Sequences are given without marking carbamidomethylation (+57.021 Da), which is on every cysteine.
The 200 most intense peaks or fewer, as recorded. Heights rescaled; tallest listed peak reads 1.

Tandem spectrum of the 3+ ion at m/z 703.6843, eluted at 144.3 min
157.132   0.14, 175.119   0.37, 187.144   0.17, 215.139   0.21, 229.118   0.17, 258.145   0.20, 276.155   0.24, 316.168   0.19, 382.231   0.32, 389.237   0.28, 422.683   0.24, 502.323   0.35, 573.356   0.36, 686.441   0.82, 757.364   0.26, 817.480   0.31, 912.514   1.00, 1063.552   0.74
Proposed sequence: ITTCGGGNTAIDMMLALIEK
Match confidence: fairly high, 90%
Elemental formula: C88H153N23O30S3 | Bond coverage: 8 of 19 | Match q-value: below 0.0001 | Protein: Transcriptional regulator, AraC family (SPO1002, Q5LUQ1) | Organism: Ruegeria pomeroyi | Measured neutral mass: 2108.031 Da | Order not shown by the fragments: I1-T2, T3-I11, D12-M13, E19-K20
Marked peaks: 187.144 [a2], 215.139 [b2], 229.118 [internal ID], 258.145 [y2-H2O], 276.155 [y2], 316.168 [internal MLA], 389.237 [y3], 502.323 [y4], 573.356 [y5], 686.441 [y6], 817.480 [y7], 1063.552 [y9]

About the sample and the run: Species listed for the study: Alteromonas macleodii and Ruegeria pomeroyi DSS-3. The sample: strain: DSS-3; material: cells; medium: acetate. The sample was digested using trypsin. Instrument used: Orbitrap Fusion.